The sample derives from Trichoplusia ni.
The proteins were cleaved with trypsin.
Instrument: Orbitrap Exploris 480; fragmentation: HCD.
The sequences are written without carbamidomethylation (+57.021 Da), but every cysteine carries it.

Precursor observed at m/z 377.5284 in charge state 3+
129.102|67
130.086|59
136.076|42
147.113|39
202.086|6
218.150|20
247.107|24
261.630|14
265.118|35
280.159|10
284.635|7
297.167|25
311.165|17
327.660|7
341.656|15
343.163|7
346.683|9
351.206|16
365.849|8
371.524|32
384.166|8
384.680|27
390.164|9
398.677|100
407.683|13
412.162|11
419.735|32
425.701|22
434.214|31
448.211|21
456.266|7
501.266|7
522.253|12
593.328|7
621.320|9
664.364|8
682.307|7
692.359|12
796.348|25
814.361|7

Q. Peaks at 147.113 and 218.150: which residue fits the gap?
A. The interval measures 71.037 and matches alanine (A), residue mass 71.037.

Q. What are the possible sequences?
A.
* EYHRNNVAK, probability 99%

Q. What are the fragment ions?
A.
147.113: y1
218.150: y2
351.206: y6++
419.735: y7++
280.159: y7+++
501.266: y8++
814.361: b6
407.683: b6++
129.102: y1-H2O
130.086: y1-NH3
412.162: b3-H2O
284.635: b4-H2O++
682.307: b5-H2O
341.656: b5-H2O++
796.348: b6-H2O
398.677: b6-H2O++
448.211: b7-H2O++
265.118: a2
371.524: precursor-H2O+++
522.253: int(HRNN)
136.076: immonium Y